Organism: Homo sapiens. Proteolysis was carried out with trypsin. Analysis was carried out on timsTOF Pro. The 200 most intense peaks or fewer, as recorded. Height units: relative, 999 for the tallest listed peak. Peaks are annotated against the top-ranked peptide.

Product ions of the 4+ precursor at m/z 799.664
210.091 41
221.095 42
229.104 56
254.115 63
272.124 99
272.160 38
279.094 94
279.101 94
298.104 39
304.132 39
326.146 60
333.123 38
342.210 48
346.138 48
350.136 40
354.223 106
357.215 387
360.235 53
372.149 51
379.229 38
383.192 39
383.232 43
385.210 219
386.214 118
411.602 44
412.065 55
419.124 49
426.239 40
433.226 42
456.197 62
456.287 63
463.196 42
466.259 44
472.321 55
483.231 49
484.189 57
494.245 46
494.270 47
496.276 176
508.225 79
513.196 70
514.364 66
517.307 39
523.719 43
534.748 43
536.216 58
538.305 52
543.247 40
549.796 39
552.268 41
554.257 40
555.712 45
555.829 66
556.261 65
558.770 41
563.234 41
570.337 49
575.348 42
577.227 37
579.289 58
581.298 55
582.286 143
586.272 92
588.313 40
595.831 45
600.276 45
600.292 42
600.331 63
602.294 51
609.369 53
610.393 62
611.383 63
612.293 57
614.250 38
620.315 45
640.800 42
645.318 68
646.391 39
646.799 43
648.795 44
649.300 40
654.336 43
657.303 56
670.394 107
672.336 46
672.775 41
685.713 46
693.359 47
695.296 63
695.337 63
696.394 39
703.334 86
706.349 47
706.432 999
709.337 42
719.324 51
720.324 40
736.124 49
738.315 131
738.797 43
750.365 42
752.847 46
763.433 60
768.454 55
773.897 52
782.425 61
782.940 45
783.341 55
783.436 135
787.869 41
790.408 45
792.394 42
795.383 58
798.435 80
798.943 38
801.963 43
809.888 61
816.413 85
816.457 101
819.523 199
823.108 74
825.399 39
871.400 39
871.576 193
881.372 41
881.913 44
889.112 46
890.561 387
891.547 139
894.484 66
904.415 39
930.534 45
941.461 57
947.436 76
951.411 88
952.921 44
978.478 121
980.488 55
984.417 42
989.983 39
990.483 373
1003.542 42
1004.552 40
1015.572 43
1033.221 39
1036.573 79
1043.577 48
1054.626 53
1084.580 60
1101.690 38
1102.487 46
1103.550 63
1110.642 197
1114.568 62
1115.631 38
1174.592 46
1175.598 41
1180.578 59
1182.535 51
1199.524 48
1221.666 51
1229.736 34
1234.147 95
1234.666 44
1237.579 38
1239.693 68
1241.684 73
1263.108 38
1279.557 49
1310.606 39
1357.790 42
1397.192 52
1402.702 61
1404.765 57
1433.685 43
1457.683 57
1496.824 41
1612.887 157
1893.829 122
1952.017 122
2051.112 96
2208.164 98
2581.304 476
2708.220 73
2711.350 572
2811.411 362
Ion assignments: 472.321 [y4] | 706.432 [y6 +PH] | 819.523 [y7 +L] | 890.561 [y8 +A] | 1110.642 [y10 +GY] | 555.829 [y10^2+] | 1239.693 [y11 +E] | 1612.887 [y14 +PIY] | 538.305 [y14^3+] | 792.394 [b16^2+] | 1221.666 [y11-H2O] | 693.359 [y12-NH3^2+] | 272.124 [int(DGV)] | 272.160 [int(TGI)] | 350.136 [int(YEG)] | 513.196 [int(YEGY)]
Top candidate: TTGIVMDSGDGVTHIVPIYEGYALPHAILR [60%]
Observed mass: 3194.627 Da